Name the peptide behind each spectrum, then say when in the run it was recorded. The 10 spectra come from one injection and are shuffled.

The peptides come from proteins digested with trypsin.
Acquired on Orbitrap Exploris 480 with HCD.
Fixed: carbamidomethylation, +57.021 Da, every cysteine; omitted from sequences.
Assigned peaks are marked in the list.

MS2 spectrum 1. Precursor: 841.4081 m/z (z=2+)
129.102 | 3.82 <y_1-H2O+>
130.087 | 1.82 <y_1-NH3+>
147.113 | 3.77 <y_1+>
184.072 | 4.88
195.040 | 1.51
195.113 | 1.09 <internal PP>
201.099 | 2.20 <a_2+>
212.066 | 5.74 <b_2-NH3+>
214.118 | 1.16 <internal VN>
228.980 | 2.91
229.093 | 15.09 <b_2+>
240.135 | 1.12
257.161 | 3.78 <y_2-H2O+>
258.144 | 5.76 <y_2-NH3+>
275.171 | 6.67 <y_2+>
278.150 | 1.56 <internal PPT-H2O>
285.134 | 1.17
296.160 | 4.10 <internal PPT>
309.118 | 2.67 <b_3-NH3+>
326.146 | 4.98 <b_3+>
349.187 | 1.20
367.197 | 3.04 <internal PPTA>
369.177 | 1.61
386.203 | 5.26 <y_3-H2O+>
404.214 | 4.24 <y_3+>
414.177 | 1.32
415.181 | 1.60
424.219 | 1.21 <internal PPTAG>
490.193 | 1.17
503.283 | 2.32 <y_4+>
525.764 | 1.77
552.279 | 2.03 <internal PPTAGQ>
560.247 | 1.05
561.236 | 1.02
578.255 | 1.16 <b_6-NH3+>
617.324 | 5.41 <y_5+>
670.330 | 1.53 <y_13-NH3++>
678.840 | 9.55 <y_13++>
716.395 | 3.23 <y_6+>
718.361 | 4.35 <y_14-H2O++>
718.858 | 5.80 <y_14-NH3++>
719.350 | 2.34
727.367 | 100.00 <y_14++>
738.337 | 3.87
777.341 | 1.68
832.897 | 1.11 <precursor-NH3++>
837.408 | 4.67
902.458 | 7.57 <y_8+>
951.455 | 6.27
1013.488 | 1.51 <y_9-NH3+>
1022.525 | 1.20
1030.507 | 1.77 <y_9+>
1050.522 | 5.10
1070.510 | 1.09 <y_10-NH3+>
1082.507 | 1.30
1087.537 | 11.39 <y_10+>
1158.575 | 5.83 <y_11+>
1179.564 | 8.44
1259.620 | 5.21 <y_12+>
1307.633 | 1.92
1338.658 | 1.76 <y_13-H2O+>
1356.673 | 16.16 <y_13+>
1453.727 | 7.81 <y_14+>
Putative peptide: NNPPTAGQGEVNVEQK
Chance of being right: 0.99
Eluted at 23.5 min

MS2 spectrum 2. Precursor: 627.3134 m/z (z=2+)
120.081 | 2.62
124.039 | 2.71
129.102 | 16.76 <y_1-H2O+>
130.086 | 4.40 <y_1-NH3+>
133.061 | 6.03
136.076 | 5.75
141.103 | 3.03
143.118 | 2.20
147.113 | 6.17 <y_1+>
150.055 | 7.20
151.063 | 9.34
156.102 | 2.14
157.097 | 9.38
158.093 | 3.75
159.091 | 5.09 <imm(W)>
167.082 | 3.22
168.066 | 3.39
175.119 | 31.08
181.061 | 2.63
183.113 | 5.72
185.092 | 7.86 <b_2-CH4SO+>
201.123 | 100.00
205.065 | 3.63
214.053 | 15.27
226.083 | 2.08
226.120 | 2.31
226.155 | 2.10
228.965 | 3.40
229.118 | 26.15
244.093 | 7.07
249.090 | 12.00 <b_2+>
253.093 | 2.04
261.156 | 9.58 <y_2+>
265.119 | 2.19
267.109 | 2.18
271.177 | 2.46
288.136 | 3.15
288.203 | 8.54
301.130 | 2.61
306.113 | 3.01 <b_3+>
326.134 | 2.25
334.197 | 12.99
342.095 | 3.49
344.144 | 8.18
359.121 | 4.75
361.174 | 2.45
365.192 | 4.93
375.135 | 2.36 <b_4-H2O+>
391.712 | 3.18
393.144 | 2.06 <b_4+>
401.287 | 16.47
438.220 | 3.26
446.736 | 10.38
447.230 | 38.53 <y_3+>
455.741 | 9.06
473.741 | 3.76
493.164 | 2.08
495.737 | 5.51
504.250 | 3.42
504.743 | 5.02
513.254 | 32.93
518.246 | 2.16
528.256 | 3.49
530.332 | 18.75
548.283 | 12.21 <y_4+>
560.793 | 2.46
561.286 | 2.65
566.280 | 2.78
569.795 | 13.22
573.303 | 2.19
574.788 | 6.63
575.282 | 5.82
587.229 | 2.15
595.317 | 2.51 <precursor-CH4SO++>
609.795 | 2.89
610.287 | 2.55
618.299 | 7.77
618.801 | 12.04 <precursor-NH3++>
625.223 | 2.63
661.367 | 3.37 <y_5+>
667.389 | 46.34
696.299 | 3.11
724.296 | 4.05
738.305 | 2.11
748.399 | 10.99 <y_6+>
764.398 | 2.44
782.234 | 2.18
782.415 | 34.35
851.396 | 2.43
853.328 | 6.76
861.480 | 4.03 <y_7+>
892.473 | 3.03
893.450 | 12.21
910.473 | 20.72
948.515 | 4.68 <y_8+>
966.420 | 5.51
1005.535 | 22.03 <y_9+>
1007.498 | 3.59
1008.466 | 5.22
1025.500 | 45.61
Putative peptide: TM(ox)GSLSITWNK
Chance of being right: 0.99
Eluted at 40.5 min

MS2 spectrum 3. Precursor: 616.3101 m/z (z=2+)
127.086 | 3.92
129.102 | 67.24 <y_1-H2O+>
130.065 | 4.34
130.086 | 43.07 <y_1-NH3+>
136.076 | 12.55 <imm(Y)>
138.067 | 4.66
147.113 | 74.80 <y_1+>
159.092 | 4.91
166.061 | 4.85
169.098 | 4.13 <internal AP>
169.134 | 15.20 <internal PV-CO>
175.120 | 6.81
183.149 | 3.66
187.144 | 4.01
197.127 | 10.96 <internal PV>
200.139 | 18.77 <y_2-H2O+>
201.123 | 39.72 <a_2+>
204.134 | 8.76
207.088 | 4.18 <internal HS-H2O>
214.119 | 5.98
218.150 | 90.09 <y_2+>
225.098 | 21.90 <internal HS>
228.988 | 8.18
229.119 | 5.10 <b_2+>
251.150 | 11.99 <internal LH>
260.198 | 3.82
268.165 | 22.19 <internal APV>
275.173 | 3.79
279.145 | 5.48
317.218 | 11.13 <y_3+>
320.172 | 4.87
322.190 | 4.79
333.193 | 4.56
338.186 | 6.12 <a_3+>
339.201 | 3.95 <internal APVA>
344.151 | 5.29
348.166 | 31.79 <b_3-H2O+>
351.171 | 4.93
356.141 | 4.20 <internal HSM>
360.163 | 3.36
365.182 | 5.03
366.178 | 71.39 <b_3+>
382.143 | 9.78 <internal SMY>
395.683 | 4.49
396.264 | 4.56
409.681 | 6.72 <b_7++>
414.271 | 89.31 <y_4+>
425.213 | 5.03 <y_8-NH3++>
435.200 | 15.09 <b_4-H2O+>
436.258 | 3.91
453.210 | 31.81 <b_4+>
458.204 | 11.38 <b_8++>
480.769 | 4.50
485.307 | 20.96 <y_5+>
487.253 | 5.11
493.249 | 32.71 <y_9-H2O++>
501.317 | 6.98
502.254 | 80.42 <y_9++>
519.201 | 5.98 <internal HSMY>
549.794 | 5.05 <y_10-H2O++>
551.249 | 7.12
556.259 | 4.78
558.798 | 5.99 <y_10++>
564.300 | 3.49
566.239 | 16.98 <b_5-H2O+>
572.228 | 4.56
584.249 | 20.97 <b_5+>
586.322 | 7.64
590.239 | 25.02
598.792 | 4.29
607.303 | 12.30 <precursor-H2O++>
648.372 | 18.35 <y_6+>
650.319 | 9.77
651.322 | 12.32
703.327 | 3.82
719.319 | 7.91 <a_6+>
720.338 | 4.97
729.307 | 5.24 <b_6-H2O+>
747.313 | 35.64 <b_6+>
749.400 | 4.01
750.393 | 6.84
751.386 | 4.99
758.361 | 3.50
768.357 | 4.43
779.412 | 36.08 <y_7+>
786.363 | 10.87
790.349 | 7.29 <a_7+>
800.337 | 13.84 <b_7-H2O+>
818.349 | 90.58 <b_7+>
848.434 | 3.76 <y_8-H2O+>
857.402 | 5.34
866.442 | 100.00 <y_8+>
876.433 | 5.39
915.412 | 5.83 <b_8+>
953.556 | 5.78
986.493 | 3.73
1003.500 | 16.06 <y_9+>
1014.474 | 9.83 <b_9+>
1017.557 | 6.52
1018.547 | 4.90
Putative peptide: DLHSMYAPVAK
Chance of being right: 0.99
Eluted at 32.6 min

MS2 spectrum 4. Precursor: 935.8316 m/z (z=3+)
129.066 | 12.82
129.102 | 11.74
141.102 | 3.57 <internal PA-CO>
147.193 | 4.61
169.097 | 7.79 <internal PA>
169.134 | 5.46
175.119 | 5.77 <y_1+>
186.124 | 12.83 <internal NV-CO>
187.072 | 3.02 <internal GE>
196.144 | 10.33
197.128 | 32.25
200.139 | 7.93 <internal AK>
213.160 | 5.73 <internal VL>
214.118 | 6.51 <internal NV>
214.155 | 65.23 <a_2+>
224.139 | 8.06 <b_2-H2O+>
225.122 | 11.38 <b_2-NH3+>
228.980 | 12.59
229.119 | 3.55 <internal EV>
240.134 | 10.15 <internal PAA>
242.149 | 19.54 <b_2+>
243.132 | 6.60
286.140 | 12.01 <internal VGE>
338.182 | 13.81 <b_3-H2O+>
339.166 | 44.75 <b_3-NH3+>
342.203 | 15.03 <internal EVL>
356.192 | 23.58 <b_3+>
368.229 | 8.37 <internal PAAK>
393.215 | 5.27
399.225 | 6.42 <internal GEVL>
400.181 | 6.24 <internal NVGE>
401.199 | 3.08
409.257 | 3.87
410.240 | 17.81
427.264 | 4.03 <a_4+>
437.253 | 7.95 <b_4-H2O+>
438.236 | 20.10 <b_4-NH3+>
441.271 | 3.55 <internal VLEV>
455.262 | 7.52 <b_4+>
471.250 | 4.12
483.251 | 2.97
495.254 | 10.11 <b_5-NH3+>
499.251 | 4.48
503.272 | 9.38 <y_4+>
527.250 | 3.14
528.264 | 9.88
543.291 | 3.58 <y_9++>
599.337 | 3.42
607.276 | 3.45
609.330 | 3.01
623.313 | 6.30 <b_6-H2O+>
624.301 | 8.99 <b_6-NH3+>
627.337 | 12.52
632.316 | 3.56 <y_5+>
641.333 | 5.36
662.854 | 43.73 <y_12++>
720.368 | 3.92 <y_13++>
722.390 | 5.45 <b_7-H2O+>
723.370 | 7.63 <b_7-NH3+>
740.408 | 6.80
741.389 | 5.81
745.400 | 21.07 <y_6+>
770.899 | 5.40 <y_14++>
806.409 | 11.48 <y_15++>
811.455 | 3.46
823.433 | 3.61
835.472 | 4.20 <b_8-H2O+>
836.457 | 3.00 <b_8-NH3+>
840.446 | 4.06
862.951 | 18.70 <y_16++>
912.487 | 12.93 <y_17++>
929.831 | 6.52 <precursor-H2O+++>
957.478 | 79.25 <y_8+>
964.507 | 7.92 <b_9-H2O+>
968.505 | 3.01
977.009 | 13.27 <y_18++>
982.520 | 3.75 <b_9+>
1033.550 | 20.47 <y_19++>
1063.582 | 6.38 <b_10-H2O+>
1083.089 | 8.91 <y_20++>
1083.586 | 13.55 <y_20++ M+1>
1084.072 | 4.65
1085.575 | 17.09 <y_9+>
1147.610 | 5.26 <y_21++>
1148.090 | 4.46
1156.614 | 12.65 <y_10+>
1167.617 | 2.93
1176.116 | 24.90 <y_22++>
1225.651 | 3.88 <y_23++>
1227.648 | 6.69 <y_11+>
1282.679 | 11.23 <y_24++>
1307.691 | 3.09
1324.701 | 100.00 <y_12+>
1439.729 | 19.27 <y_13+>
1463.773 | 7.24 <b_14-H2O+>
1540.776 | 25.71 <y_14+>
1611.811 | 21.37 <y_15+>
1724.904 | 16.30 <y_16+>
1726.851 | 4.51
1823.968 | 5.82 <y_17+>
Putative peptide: QINVGEVLEVLATDPAAKPDIEAWAR
Chance of being right: 0.99
Eluted at 76.4 min

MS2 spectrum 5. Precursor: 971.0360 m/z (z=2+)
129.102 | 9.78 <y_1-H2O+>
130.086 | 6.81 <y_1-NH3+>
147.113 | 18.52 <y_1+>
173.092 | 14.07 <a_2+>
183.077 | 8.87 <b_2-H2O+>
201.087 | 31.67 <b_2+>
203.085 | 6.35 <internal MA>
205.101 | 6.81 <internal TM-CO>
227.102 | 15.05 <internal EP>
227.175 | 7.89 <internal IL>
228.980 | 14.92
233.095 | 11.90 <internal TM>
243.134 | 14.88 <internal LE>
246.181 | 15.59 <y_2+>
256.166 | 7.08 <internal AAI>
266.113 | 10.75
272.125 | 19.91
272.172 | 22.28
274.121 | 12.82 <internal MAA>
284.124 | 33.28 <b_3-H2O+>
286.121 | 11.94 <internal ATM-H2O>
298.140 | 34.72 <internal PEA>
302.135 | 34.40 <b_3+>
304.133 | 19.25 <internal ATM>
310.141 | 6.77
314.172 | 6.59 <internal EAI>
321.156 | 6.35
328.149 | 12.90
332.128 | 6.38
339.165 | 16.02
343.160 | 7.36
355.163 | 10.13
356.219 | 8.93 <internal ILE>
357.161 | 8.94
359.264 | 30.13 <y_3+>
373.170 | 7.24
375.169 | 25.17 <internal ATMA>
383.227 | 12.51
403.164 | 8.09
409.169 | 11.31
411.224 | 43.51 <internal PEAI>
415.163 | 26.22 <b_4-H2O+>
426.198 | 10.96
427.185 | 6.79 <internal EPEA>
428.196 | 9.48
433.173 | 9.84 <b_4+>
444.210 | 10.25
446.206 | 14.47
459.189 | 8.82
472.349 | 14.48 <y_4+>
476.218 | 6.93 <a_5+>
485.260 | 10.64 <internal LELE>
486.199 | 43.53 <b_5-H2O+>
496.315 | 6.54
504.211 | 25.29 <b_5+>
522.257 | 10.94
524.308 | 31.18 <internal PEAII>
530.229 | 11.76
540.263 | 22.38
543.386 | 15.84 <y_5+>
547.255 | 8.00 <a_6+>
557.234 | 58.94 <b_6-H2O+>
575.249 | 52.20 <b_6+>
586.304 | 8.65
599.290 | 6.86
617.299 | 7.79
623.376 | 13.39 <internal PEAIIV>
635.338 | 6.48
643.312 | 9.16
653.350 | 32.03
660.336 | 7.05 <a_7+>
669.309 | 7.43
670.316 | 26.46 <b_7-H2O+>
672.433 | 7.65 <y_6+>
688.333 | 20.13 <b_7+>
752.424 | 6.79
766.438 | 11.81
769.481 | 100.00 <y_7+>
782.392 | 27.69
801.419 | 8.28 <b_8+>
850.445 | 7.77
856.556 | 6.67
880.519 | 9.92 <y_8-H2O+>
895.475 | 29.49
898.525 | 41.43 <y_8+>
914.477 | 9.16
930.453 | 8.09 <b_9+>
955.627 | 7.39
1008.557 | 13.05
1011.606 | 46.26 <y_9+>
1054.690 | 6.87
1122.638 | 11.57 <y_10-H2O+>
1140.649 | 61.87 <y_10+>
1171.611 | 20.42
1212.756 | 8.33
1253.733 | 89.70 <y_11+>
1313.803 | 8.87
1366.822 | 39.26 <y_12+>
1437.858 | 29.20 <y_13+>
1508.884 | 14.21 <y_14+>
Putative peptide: EATMAAILELEPEAIIVK
Chance of being right: 0.99
Eluted at 76.3 min

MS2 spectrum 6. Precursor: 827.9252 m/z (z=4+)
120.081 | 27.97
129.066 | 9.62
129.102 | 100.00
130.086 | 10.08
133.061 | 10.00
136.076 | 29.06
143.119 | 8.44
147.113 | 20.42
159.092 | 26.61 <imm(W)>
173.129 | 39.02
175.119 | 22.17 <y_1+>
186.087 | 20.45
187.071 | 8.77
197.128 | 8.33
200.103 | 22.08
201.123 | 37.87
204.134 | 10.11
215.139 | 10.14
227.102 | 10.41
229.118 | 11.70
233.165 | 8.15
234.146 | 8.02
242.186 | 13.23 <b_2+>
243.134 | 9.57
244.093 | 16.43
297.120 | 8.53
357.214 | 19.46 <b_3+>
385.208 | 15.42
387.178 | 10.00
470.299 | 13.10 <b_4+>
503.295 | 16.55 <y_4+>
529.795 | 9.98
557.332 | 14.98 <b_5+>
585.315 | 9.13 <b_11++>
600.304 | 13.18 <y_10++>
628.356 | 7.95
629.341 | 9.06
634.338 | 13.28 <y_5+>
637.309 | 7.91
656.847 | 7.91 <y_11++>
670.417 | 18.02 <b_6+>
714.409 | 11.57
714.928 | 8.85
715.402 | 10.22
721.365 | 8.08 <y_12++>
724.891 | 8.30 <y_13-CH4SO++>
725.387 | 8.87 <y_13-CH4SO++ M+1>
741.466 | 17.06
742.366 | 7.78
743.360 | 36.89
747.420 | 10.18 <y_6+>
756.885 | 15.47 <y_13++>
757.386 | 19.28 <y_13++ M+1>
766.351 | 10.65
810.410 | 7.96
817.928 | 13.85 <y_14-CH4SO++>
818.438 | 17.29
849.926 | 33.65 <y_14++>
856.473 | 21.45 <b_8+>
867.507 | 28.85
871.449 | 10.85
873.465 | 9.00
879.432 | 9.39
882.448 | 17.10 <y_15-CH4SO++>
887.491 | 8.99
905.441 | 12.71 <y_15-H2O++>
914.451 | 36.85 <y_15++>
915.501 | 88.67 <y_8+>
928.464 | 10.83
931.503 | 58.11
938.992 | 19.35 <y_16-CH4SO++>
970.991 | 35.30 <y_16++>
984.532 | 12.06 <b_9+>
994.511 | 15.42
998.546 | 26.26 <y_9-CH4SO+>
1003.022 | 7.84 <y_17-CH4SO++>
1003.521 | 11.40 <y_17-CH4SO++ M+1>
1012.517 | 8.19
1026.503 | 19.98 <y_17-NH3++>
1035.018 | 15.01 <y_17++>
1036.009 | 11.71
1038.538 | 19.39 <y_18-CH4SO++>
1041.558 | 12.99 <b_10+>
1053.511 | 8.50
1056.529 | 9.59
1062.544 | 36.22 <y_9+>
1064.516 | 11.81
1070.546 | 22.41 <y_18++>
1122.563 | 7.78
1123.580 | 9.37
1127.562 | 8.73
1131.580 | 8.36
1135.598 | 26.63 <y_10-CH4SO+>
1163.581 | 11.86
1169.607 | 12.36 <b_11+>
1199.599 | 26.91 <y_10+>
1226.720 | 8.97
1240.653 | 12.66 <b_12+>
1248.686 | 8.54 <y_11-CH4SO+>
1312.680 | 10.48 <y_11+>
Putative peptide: IKDISLADQGQAQLEWAELHM(ox)PALMSIQR
Chance of being right: 0.95
Eluted at 73.7 min

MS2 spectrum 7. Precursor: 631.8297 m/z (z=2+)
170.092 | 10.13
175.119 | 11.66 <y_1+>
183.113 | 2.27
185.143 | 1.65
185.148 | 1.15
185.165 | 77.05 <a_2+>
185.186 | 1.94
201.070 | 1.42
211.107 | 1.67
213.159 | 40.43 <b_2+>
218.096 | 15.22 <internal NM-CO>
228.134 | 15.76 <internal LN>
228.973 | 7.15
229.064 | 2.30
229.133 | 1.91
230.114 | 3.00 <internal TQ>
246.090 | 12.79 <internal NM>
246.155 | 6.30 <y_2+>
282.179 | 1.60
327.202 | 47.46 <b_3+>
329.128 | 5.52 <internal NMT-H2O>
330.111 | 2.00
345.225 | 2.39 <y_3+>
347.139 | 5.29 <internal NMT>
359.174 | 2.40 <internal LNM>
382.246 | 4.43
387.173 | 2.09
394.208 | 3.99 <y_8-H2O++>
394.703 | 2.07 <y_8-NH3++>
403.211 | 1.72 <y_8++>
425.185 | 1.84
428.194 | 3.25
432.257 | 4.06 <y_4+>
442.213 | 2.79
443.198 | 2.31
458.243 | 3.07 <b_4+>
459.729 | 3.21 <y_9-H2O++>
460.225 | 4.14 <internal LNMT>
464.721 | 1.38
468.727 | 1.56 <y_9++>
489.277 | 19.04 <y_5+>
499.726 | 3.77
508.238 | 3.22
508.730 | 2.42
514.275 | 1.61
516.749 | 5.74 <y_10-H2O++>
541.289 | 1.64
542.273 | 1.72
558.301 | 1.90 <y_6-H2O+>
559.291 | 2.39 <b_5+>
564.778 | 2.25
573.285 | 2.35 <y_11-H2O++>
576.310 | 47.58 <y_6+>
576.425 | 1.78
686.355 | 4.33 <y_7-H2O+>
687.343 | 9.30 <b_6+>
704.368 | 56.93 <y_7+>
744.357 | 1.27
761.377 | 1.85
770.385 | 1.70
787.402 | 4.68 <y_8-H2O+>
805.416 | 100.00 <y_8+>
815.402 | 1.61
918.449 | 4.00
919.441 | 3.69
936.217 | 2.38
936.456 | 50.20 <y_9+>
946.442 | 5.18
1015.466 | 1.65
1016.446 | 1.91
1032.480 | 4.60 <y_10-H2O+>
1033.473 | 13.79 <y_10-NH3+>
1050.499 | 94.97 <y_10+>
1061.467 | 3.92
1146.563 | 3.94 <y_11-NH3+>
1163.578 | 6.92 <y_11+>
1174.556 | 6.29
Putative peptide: VLNMTQSGSVAR
Chance of being right: 0.99
Eluted at 28.2 min

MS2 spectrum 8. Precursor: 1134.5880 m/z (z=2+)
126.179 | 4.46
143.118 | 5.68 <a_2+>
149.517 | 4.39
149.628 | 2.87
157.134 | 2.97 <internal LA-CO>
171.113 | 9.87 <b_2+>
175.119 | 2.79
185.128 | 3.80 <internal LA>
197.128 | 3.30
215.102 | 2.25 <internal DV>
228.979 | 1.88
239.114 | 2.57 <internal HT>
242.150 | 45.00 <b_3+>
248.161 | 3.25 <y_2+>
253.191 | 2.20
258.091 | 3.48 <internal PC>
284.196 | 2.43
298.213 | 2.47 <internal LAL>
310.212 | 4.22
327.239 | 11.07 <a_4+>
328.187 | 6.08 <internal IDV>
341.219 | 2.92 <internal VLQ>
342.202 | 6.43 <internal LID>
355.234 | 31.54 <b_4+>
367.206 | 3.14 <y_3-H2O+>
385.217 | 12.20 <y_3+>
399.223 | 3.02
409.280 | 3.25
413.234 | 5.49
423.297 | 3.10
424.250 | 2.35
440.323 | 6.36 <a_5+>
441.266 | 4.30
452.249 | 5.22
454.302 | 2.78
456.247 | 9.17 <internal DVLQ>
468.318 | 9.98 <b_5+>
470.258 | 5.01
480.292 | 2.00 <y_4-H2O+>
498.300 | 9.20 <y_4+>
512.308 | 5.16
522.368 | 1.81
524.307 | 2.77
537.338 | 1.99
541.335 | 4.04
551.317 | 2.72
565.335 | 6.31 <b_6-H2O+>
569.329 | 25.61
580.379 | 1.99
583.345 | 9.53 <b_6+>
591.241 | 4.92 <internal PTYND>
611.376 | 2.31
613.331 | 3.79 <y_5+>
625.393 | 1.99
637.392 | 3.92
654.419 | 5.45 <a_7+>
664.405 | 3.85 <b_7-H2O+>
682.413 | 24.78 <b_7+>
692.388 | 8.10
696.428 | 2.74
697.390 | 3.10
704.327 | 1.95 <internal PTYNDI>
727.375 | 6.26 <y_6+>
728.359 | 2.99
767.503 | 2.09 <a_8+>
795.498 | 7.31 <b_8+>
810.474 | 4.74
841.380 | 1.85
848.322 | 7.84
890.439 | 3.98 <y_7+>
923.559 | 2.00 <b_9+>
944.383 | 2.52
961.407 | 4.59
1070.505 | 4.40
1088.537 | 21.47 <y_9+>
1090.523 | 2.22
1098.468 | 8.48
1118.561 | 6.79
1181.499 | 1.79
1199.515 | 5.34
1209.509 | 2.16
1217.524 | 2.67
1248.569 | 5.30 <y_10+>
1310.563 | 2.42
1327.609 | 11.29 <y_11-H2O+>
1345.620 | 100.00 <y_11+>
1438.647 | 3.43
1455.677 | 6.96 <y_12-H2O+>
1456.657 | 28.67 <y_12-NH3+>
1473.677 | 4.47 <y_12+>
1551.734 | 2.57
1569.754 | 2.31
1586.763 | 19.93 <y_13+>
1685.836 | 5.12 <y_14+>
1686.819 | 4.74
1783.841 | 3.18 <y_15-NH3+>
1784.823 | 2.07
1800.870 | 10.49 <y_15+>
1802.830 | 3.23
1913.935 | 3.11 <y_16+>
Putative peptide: GLALIDVLQPCPTYNDIHTK
Chance of being right: 0.99
Eluted at 64.2 min

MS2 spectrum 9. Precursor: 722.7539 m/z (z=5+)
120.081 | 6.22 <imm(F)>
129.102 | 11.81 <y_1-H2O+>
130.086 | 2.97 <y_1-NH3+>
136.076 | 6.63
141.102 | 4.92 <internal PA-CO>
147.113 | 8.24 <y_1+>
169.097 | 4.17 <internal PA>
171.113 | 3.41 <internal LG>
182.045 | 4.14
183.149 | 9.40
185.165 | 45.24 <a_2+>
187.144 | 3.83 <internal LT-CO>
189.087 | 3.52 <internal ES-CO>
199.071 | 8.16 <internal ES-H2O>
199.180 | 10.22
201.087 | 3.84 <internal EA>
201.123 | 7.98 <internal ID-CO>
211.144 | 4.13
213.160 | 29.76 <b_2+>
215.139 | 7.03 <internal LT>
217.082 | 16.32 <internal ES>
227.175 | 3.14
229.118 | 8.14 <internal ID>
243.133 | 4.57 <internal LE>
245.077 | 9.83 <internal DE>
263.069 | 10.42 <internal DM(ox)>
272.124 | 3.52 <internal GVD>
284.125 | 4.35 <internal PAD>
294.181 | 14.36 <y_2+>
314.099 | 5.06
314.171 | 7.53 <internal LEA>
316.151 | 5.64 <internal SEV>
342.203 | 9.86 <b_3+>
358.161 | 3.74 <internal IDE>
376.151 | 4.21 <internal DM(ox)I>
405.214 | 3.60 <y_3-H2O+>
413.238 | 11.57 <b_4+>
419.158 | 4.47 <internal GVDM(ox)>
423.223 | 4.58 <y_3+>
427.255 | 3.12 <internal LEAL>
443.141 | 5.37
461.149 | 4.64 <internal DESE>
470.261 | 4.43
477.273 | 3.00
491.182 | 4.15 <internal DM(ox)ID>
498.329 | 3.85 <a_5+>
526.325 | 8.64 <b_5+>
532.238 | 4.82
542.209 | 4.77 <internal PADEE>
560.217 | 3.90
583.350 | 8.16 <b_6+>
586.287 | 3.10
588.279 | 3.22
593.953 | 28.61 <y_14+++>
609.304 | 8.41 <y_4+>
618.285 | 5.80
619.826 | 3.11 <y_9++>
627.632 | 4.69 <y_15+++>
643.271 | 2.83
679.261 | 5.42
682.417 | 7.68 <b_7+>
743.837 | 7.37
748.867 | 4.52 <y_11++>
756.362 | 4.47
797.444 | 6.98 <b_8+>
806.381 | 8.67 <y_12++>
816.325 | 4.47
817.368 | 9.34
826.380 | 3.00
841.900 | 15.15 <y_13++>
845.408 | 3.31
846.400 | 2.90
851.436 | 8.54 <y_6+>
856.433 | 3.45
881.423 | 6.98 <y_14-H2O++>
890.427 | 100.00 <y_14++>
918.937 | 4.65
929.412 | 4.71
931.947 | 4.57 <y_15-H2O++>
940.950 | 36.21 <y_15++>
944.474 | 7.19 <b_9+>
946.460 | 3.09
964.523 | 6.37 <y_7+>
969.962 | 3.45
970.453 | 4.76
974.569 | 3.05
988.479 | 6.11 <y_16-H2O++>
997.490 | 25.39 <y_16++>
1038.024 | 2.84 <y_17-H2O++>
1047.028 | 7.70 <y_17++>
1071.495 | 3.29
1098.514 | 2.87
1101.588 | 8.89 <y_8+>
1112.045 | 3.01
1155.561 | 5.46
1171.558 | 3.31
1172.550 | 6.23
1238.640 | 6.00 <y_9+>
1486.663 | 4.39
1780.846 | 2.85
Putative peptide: VLEALGVDM(ox)IDESEVLTPADEEHHINKWEFK
Chance of being right: 0.99
Eluted at 61.1 min

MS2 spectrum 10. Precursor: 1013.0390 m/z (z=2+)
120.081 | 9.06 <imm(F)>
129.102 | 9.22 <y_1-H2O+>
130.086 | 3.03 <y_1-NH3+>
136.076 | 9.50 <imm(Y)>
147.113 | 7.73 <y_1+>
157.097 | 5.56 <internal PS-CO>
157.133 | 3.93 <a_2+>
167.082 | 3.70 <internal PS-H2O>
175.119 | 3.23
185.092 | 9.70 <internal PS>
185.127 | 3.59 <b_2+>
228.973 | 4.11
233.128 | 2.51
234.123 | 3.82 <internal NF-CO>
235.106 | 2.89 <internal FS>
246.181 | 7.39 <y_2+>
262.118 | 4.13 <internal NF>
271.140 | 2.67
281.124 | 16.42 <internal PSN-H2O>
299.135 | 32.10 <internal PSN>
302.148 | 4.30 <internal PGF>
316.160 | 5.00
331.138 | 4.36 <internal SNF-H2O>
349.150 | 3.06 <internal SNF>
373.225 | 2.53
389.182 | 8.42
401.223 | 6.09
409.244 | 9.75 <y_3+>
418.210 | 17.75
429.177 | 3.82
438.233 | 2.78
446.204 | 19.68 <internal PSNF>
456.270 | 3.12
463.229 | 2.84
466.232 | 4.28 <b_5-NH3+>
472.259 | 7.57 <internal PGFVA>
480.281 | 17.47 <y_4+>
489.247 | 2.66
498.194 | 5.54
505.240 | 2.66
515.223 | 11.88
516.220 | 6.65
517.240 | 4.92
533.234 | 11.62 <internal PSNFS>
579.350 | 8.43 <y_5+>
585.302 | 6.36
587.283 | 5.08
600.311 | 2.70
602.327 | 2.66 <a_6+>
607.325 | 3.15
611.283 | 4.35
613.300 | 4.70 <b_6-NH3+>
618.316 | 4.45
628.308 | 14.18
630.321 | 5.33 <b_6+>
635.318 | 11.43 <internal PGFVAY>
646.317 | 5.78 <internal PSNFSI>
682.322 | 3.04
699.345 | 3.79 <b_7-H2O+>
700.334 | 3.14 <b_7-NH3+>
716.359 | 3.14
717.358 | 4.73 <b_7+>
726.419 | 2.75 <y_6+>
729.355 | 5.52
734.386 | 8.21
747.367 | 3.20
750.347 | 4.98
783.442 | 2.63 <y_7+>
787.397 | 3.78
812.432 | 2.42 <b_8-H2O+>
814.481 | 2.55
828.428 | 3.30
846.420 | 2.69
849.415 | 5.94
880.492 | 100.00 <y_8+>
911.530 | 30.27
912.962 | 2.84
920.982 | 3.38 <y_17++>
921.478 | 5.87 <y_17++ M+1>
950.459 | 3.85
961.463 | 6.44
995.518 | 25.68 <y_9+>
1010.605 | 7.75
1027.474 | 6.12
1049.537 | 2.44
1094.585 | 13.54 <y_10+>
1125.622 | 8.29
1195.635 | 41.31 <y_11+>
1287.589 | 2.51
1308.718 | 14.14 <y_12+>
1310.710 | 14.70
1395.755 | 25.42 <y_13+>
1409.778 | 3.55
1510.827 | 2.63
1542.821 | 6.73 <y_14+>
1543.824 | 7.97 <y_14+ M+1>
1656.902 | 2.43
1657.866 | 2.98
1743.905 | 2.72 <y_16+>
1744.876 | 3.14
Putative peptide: LAPSNFSITVDPGFVAYVK
Chance of being right: 0.99
Eluted at 73.8 min